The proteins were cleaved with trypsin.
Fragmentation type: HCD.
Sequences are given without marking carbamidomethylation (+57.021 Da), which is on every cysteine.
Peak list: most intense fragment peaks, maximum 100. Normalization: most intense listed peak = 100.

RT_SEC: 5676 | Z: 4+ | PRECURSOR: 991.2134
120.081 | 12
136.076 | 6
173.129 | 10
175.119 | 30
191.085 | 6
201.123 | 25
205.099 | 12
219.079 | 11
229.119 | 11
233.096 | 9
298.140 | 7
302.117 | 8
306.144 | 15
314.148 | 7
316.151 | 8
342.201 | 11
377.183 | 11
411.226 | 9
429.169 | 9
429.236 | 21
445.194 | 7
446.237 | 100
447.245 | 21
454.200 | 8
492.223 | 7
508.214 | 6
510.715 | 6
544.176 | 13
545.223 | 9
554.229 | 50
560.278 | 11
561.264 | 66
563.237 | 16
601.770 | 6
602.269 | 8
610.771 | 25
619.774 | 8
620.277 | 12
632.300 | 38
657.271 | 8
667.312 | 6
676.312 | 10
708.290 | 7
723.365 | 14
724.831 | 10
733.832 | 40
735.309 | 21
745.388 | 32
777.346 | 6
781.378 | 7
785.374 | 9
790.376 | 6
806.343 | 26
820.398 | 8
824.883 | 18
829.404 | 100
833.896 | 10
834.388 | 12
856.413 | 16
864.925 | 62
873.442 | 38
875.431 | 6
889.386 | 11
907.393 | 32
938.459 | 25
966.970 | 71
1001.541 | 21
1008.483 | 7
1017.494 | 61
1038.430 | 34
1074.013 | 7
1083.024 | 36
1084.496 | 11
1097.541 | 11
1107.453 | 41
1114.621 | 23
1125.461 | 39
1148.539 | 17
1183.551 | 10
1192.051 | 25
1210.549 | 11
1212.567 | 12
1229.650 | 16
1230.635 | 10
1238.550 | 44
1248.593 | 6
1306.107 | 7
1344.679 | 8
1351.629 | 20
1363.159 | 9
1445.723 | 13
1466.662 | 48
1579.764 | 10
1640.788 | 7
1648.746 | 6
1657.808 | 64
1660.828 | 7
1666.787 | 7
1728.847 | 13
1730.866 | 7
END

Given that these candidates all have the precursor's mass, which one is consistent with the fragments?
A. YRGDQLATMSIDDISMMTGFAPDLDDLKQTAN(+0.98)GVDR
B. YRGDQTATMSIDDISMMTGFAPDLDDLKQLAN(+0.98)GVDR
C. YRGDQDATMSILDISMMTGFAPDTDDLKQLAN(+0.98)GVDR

C. Matched b and y ions stand at 28 for A, 12 for B and 43 for C.

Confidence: firm, 99%
What each peak is: 120.081 imm(F) | 136.076 imm(Y) | 173.129 SI-CO internal | 175.119 y1 | 191.085 MS-CO internal | 201.123 SI internal | 205.099 GF internal | 219.079 MS internal | 229.119 LD internal | 233.096 TM internal | 298.140 DIS-H2O internal | 306.144 TGF internal | 316.151 DIS internal | 342.201 ILD internal | 377.183 TGFA internal | 429.236 SILD internal | 445.194 b8-H2O++ | 446.237 y4 | 454.200 b8++ | 492.223 b4 | 510.715 b9-H2O++ | 554.229 b10-H2O++ | 561.264 y5 | 563.237 b10++ | 602.269 b5-H2O | 610.771 b11-H2O++ | 619.774 b11++ | 620.277 b5 | 632.300 y6 | 657.271 PDTDDL internal | 667.312 b12-H2O++ | 676.312 b12++ | 723.365 y13++ | 724.831 b13-H2O++ | 733.832 b13++ | 735.309 b6 | 745.388 y7 | 781.378 b14-H2O++ | 790.376 b14++ | 806.343 b7 | 820.398 y15-H2O++ | 824.883 b15-H2O++ | 829.404 y15++ | 833.896 b15++ | 856.413 y8-NH3 | 864.925 y16++ | 873.442 y8 | 889.386 b8-H2O | 907.393 b8 | 938.459 y17++ | 966.970 y18++ | 1001.541 y9 | 1008.483 y19-H2O++ | 1017.494 y19++ | 1038.430 b9 | 1074.013 y20-H2O++ | 1083.024 y20++ | 1107.453 b10-H2O | 1114.621 y10 | 1125.461 b10 | 1148.539 y21++ | 1183.551 y22-NH3++ | 1192.051 y22++ | 1210.549 a11 | 1229.650 y11 | 1238.550 b11 | 1248.593 y23++ | 1306.107 y24++ | 1344.679 y12 | 1351.629 b12 | 1445.723 y13 | 1466.662 b13 | 1579.764 b14 | 1640.788 y15-NH3 | 1657.808 y15 | 1666.787 b15 | 1728.847 y16